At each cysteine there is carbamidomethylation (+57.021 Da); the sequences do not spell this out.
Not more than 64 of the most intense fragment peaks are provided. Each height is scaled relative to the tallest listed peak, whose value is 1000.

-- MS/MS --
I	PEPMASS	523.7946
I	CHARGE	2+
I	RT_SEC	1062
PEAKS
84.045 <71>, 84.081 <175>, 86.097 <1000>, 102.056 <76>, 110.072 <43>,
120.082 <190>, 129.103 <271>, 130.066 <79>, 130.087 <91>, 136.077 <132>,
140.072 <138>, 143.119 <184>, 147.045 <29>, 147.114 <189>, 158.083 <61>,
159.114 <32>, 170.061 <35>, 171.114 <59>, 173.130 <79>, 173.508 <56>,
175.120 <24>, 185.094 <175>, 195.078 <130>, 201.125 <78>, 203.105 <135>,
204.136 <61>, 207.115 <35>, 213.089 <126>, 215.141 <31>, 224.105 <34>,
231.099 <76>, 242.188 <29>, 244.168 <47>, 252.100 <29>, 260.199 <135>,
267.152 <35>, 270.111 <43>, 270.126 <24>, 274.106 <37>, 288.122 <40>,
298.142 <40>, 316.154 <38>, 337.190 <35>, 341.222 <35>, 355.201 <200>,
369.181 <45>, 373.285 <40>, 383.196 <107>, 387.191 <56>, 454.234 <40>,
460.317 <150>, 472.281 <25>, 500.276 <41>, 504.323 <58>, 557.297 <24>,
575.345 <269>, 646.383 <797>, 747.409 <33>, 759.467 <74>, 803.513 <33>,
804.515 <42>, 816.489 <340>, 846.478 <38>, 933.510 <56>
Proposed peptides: {"ETGLADSLLK": 0.99}
Mods: none
Formula: C45H79N11O17
Monoisotopic mass: 1045.5655 Da
Explained intensity: 70%
Bond coverage: 8 of 9
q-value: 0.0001
From protein: Gamma-glutamyl phosphate reductase (PRO2, P54885)
Organism: Saccharomyces cerevisiae
Peak labels: 147.114 (y1 +K), 260.199 (y2 +L), 373.285 (y3 +L), 460.317 (y4 +S), 575.345 (y5 +D), 646.383 (y6 +A), 759.467 (y7 +L), 816.489 (y8 +G), 231.099 (b2 +ET), 288.122 (b3 +G), 129.103 (y1-H2O), 130.087 (y1-NH3), 242.188 (y2-H2O), 213.089 (b2-H2O), 270.111 (b3-H2O), 383.196 (b4-H2O), 454.234 (b5-H2O), 102.056 (a1), 203.105 (a2), 143.119 (int GL-CO), 171.114 (int GL), 173.130 (int SL-CO), 201.125 (int SL), 274.106 (int ADS), 298.142 (int DSL-H2O), 316.154 (int DSL), 387.191 (int LADS), 84.045 (immonium E-H2O), 84.081 (immonium K-NH3), 86.097 (immonium L/I)

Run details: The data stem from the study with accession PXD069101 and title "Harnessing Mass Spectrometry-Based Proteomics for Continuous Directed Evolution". Species of origin: Saccharomyces cerevisiae. The sample: method: nano C18 LC, Orbitrap Fusion DDA, label-free. Cleavage enzyme: trypsin. The data were collected using HCD fragmentation.